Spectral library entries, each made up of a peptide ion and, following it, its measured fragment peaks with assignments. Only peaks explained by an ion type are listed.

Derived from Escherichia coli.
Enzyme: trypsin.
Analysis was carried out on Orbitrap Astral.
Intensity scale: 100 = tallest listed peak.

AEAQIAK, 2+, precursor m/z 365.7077
-----
129.102 ... 8 y1-H2O
130.086 ... 6 y1-NH3
147.113 ... 14 y1
173.092 ... 75 a2
183.076 ... 4 b2-H2O
200.103 ... 23 internal AQ
200.139 ... 3 y2-H2O
201.087 ... 44 b2
214.155 ... 1 internal QI-CO
218.150 ... 26 y2
242.150 ... 1 internal QI
257.154 ... 1 y5-NH3++
272.124 ... 4 b3
311.135 ... 10 internal EAQ-H2O
313.187 ... 17 internal AQI
321.184 ... 1 y6-H2O++
329.145 ... 6 internal EAQ
331.234 ... 20 y3
384.224 ... 8 internal AQIA
400.182 ... 3 b4
441.282 ... 3 y4-H2O
442.229 ... 2 internal EAQI
442.265 ... 8 y4-NH3
459.292 ... 9 y4
495.258 ... 3 b5-H2O
513.272 ... 4 b5
530.330 ... 100 y5
584.302 ... 1 b6
641.361 ... 11 y6-H2O
659.372 ... 29 y6
-----
Confidence in the match: confident

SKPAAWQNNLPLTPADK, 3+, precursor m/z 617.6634
-----
129.102 ... 53 y1-H2O
130.086 ... 3 y1-NH3
141.102 ... 3 internal PA-CO
147.112 ... 4 y1
159.091 ... 11 immonium W
169.097 ... 7 internal PA
183.149 ... 4 internal LP-CO
198.123 ... 5 b2-H2O
211.144 ... 5 internal LP
216.134 ... 29 b2
229.093 ... 4 internal NN
240.133 ... 9 internal PAA
262.139 ... 4 y2
284.123 ... 4 internal PAD
312.191 ... 5 internal PLT
333.176 ... 3 y3
362.205 ... 3 y7-H2O++
368.229 ... 5 internal KPAA
371.210 ... 25 y7++
412.218 ... 5 y4-H2O
426.213 ... 4 internal PAAW
430.229 ... 49 y4
455.259 ... 3 b5
490.731 ... 4 b9-NH3++
499.244 ... 8 b9++
513.265 ... 3 y5-H2O
531.276 ... 19 y5
533.275 ... 5 y10-NH3++
554.271 ... 6 internal PAAWQ
595.308 ... 4 b11-H2O++
641.340 ... 3 b6
644.360 ... 7 y6
668.314 ... 4 internal PAAWQN
723.405 ... 7 y7-H2O
741.412 ... 100 y7
769.399 ... 3 b7
818.428 ... 4 y15++
854.495 ... 4 y8
883.441 ... 3 b8
980.455 ... 6 b9-NH3
997.483 ... 13 b9
-----
Confidence in the match: confident

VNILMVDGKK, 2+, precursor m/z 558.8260
-----
129.102 ... 13 y1-H2O
214.118 ... 100 b2
327.203 ... 25 b3
332.228 ... 16 y3
509.292 ... 13 y9++
509.792 ... 14 y9++ M+1
677.364 ... 41 y6
790.447 ... 50 y7
903.531 ... 25 y8
-----
Confidence in the match: confident

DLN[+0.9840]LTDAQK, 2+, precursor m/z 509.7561
-----
129.102 ... 2 y1-H2O
130.086 ... 2 y1-NH3
147.113 ... 5 y1
200.103 ... 2 internal AQ
201.123 ... 100 a2
217.082 ... 2 internal TD
229.118 ... 24 b2
257.160 ... 3 y2-H2O
258.145 ... 3 y2-NH3
275.171 ... 5 y2
288.118 ... 2 internal TDA
315.129 ... 1 internal DAQ
326.134 ... 1 b3-H2O
329.181 ... 1 y3-NH3
330.165 ... 3 internal N[+0.9840]LT
344.145 ... 17 b3
346.208 ... 11 y3
416.177 ... 2 internal TDAQ
443.227 ... 1 y4-H2O
444.208 ... 2 y4-NH3
445.193 ... 2 internal N[+0.9840]LTD
461.235 ... 7 y4
544.272 ... 1 y5-H2O
545.256 ... 1 y5-NH3
562.283 ... 25 y5
657.355 ... 1 y6-H2O
675.367 ... 17 y6
772.382 ... 6 y7-H2O
773.371 ... 5 y7-NH3
790.394 ... 50 y7
-----
Confidence in the match: confident

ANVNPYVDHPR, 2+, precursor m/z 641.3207
-----
186.087 ... 100 b2
214.118 ... 15 internal NV
257.160 ... 12 a3
272.171 ... 24 y2
285.156 ... 16 b3
393.696 ... 11 y6++
409.230 ... 41 y3
442.223 ... 28 y7++
524.257 ... 17 y4
623.326 ... 21 y5
786.386 ... 11 y6
866.418 ... 11 y7-NH3
883.440 ... 88 y7
997.483 ... 36 y8
-----
Confidence in the match: confident